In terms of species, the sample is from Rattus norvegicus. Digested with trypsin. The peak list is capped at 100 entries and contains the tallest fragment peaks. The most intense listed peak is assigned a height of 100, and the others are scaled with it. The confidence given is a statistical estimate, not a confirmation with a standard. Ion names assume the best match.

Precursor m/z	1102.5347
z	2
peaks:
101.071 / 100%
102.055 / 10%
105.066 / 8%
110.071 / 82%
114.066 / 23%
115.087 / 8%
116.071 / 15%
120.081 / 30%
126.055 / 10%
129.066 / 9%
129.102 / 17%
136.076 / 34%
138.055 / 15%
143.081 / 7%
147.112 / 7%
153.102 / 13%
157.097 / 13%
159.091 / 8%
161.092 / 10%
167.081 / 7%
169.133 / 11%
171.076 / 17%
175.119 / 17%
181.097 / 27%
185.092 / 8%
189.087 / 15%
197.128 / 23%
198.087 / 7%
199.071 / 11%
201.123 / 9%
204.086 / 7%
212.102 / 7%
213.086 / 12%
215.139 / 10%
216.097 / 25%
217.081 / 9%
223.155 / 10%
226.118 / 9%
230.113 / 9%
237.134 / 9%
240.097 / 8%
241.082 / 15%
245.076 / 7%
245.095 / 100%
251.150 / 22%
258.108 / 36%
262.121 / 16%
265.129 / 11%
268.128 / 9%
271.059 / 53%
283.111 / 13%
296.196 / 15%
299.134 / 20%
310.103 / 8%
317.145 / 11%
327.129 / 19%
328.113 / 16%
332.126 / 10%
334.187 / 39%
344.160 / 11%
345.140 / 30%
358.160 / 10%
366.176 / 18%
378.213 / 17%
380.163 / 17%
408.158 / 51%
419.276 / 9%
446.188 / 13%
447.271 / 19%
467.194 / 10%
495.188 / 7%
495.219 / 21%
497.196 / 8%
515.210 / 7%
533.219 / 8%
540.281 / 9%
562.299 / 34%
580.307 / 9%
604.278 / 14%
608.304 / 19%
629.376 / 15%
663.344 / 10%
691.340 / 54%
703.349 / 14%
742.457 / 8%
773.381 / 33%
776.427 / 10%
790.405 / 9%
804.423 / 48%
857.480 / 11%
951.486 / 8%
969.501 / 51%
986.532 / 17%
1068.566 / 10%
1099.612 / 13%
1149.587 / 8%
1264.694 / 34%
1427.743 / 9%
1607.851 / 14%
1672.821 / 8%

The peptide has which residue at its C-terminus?
Phenylalanine, symbol F.

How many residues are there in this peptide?
Residue count: 19.

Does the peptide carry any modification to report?
Yep: oxidation on M7.

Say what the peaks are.
y6+	773.38
y8+	969.50
y9+	1068.57
y11+	1264.69
y12+	1427.74
b2+	189.09
b3+	317.15
b4+	446.19
b5+	533.22
y8-H2O+	951.49
y14-CH4SO+	1607.85
b2-H2O+	171.08
b3-H2O+	299.13
b5-H2O+	515.21
a2+	161.09
internal PVV	296.20
internal SQE-H2O	327.13
internal SPM[Oxidation]	332.13
internal PVH	334.19
internal SQE	345.14
internal LDE	358.16
internal HLD	366.18
internal PM[Oxidation]Y	408.16
internal PVHL	447.27
internal SPM[Oxidation]Y	495.19
internal HLDE	495.22
internal PVHLD	562.30
internal PM[Oxidation]YPV	604.28
internal PVVPVH	629.38
internal PVHLDE	691.34
internal PM[Oxidation]YPVV	703.35
Q immonium	101.07
E immonium	102.06
H immonium	110.07
F immonium	120.08
Y immonium	136.08

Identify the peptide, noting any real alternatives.
TSQESPM[Oxidation]YPVVPVHLDEIF, probability 99%

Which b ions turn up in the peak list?
b2, b3, b4 and b5.

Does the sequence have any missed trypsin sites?
No.

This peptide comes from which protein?
Pre-eosinophil-associated ribonuclease-2 (Rnase2, Q5WN11), residues 137 to 155.